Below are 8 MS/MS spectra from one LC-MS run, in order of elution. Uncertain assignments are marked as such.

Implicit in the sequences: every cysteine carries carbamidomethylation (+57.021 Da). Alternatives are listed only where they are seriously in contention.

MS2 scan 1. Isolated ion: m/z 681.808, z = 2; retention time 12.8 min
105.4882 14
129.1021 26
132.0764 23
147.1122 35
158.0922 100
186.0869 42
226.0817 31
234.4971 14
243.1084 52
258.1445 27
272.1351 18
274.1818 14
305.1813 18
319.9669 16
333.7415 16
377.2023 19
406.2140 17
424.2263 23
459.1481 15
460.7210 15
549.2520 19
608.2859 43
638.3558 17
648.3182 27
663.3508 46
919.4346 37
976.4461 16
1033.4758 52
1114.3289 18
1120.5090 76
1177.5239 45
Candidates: unknown

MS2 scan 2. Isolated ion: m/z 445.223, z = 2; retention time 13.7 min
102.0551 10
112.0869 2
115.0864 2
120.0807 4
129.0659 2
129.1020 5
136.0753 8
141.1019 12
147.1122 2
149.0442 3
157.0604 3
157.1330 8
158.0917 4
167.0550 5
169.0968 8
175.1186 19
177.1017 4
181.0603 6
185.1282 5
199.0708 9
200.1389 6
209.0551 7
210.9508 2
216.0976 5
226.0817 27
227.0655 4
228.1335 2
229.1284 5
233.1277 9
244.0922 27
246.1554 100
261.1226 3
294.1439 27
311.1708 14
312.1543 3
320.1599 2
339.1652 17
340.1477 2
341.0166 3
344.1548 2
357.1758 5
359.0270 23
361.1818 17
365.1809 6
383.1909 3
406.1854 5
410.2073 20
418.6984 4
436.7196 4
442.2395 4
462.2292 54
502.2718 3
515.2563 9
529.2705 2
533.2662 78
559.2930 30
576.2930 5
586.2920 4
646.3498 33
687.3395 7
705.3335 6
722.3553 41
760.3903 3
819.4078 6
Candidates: {"ENLAESAR": "75%"}
Fragment assignments: 246.1554 = y2 | 533.2662 = y5 | 462.2292 = y4 | 646.3498 = y6 | 226.0817 = b2-H2O | 244.0922 = b2 | 175.1186 = y1 | 339.1652 = b3-H2O | 102.0551 = a1 | 515.2563 = y5-H2O | 157.1330 = LA-CO internal | 200.1389 = NL-CO internal | 229.1284 = y2-NH3 | 216.0976 = a2 | 357.1758 = b3 | 185.1282 = LA internal | 158.0917 = y1-NH3 | 227.0655 = b2-NH3 | 760.3903 = y7 | 112.0869 = imm(R-NH3) | 228.1335 = NL internal | 340.1477 = b3-NH3

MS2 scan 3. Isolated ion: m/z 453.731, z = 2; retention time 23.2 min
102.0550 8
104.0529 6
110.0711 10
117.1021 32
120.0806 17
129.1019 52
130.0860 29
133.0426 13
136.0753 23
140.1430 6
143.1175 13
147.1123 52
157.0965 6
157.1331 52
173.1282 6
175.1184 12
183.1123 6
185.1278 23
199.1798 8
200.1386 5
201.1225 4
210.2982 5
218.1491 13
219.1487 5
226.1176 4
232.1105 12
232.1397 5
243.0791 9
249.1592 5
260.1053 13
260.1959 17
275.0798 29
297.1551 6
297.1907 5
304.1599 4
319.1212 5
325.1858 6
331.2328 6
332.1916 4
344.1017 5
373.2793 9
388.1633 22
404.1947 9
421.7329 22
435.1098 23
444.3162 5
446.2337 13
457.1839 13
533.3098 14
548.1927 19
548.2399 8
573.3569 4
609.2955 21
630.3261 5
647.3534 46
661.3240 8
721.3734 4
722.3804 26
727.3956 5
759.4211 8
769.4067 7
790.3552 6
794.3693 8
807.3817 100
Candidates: {"VCNCLLK": "98%"}
Calculated monoisotopic mass: 905.4463 Da | Bonds covered: 6 of 6 | Order taken from the database: none
Fragment assignments: 807.3817 = y6 | 147.1123 = y1 | 129.1019 = y1-H2O | 647.3534 = y5 | 130.0860 = y1-NH3 | 435.1098 = CNC internal | 388.1633 = NCL internal | 548.1927 = CNCL internal | 260.1959 = y2 | 533.3098 = y4 | 133.0426 = imm(C(cam)) | 260.1053 = b2 | 232.1105 = a2 | 404.1947 = y6++ | 373.2793 = y3 | 790.3552 = y6-NH3 | 630.3261 = y5-NH3
Probably mixed in: ALLYNGQK (2+), giving 185.1278 = b2 | 332.1916 = y3 | 446.2337 = y4 | 609.2955 = y5 | 722.3804 = y6

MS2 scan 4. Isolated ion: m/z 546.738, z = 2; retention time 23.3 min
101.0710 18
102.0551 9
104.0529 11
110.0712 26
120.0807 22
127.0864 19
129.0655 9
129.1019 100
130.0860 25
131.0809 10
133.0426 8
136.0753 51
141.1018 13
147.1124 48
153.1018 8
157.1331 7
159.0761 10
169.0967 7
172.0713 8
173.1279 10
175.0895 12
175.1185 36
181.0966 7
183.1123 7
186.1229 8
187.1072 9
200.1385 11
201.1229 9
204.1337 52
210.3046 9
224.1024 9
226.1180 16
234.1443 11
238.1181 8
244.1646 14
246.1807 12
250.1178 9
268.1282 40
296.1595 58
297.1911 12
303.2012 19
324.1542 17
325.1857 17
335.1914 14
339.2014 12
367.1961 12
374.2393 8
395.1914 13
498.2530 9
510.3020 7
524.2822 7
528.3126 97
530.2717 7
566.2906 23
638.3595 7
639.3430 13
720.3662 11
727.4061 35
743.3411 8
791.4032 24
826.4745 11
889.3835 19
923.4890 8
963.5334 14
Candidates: not identified

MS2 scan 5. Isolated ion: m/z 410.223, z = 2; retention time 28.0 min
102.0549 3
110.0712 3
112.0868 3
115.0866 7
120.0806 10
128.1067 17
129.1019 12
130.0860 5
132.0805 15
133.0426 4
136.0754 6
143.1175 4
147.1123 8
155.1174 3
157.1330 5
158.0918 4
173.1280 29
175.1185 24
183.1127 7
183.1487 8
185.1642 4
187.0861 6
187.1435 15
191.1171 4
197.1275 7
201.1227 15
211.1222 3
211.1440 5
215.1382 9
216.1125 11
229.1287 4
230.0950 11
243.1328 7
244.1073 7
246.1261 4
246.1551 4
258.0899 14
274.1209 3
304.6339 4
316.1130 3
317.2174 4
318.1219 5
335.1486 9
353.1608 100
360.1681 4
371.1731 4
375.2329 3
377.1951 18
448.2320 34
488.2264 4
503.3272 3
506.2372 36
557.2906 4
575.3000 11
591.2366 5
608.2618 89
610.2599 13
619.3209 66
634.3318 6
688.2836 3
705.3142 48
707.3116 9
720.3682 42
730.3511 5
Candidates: {"VTLEMAR": "98%"}
Calculated monoisotopic mass: 818.4320 Da | Bonds covered: 6 of 6 | Order taken from the database: none
Fragment assignments: 619.3209 = y5 | 720.3682 = y6 | 506.2372 = y4 | 173.1280 = a2 | 175.1185 = y1 | 377.1951 = y3 | 201.1227 = b2 | 183.1127 = b2-H2O | 158.0918 = y1-NH3 | 360.1681 = y3-NH3 | 229.1287 = y2-NH3 | 488.2264 = y4-H2O | 246.1551 = y2 | 112.0868 = imm(R-NH3) | 102.0549 = imm(E)

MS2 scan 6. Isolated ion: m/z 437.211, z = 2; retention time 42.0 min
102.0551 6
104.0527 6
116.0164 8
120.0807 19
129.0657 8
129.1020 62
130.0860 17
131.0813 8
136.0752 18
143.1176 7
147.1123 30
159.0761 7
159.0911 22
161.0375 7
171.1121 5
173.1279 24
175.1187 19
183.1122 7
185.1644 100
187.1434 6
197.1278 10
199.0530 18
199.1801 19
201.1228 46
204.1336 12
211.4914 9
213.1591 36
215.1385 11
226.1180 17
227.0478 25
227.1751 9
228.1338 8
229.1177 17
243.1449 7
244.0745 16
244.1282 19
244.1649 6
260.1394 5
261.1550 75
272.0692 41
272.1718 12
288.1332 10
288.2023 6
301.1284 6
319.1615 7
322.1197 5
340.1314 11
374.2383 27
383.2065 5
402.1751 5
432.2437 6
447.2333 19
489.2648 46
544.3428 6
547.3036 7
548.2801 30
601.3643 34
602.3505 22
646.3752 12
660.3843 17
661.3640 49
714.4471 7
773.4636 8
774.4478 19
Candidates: not identified

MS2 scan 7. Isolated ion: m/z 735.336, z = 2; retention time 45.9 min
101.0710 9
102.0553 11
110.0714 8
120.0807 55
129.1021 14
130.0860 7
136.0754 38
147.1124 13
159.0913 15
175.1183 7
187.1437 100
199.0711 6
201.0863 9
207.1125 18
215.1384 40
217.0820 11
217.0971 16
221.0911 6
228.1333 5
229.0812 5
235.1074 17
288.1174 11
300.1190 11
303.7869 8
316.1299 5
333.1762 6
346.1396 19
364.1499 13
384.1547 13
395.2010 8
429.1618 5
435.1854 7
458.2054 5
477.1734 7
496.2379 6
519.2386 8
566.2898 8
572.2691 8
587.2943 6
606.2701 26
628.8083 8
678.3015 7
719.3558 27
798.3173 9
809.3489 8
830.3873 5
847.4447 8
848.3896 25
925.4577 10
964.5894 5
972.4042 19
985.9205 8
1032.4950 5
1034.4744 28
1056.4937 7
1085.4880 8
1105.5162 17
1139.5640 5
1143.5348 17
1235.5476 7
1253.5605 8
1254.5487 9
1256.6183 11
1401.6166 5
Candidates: unidentified

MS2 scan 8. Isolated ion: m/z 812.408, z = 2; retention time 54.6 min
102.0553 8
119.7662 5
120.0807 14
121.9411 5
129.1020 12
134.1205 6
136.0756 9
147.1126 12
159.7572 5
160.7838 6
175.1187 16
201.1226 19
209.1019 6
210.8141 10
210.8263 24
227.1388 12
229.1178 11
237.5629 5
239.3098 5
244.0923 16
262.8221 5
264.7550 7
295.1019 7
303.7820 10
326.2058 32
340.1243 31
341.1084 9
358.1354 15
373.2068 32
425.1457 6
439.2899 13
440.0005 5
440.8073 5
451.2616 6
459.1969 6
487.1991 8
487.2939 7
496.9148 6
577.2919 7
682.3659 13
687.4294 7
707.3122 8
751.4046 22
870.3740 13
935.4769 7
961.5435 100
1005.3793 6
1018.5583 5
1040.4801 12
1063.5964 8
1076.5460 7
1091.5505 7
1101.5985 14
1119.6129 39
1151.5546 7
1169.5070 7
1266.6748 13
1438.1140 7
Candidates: {"ENNFGTPITAQYIR": "98%"}
Calculated monoisotopic mass: 1622.8053 Da | Bonds covered: 7 of 13 | Order taken from the database: E1-N2, G5-T6, P7-I8, T9-Q11, Y12-I13
Fragment assignments: 961.5435 = y8 | 1119.6129 = y10 | 340.1243 = b3-H2O | 751.4046 = y6 | 175.1187 = y1 | 244.0923 = b2 | 358.1354 = b3 | 120.0807 = imm(F) | 1101.5985 = y10-H2O | 1266.6748 = y11 | 136.0756 = imm(Y) | 341.1084 = b3-NH3 | 102.0553 = a1 | 451.2616 = y3

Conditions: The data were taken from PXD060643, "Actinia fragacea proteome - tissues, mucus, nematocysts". Taxon: Actinia fragacea. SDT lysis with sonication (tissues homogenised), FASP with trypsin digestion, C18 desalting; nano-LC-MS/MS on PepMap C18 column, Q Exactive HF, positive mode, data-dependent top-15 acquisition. Conditions of this sample: material: nematocysts; extract: SDT buffer protein extract, trypsin digest. The protease here was trypsin. Mass spectrometer: Q Exactive HF.